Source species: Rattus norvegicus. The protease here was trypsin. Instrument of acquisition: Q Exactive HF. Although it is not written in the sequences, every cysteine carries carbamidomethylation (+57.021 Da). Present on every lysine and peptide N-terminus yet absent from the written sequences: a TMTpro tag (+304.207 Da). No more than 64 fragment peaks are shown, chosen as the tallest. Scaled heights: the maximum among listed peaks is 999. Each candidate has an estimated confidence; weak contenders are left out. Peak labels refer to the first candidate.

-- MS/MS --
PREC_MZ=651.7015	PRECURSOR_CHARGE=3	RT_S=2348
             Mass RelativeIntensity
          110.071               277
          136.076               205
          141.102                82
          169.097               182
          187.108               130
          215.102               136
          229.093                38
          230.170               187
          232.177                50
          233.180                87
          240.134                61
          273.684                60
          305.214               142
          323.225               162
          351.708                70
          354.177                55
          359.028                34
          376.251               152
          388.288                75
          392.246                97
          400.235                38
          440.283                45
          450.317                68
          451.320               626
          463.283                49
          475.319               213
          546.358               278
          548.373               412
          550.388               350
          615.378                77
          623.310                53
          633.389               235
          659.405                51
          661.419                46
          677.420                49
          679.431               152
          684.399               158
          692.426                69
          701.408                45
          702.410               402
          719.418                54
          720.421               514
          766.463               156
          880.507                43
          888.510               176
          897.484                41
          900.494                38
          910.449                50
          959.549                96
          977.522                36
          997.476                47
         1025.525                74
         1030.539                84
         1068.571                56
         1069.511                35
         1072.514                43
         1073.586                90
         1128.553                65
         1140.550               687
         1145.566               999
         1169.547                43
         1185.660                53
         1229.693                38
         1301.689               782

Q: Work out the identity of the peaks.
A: 451.320 y1, 550.388 y2, 679.431 y3, 766.463 y4, 880.507 y5, 376.251 b1, 475.319 b2, 546.358 b3, 633.389 b4, 720.421 b5, 888.510 b7, 959.549 b8, 1073.586 b9, 661.419 y3-H2O, 977.522 y6-NH3, 615.378 b4-H2O, 702.410 b5-H2O, 692.426 a5, 240.134 int PAA, 354.177 int PAAN, 305.214 intact tag

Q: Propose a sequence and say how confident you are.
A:
1. AVASSPAANNSEVK: 99%